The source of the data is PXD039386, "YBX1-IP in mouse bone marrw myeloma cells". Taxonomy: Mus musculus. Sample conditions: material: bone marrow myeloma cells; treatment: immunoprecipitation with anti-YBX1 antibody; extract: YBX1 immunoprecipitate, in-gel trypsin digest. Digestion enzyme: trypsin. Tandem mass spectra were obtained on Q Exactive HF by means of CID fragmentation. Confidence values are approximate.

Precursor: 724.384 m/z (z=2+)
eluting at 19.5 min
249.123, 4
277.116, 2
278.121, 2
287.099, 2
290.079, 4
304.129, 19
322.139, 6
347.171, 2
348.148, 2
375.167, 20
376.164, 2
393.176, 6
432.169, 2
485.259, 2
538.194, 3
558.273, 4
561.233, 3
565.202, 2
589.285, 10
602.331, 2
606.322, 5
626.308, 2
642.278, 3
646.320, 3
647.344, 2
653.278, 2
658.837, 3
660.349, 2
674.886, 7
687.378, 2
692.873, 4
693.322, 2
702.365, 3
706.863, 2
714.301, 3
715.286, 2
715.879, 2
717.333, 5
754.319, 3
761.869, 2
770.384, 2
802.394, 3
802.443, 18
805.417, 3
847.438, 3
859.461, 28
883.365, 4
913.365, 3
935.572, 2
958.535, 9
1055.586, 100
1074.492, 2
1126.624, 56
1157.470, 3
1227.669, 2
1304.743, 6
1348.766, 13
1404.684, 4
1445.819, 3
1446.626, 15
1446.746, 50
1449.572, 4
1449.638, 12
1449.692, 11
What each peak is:
304.129,b2-H2O
322.139,b2
375.167,b3-H2O
393.176,b3
606.322,y6
646.320,b6
687.378,y7-H2O
802.443,y8
859.461,y9
958.535,y10
1055.586,y11
1126.624,y12
1227.669,y13
Candidates, best first:
#1 [+57.0215]-YTAPVGPVTTASAR | very likely
Monoisotopic mass: 1446.7467 Da
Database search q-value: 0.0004
Taxon: Mus musculus
Observed mass: 1446.753 Da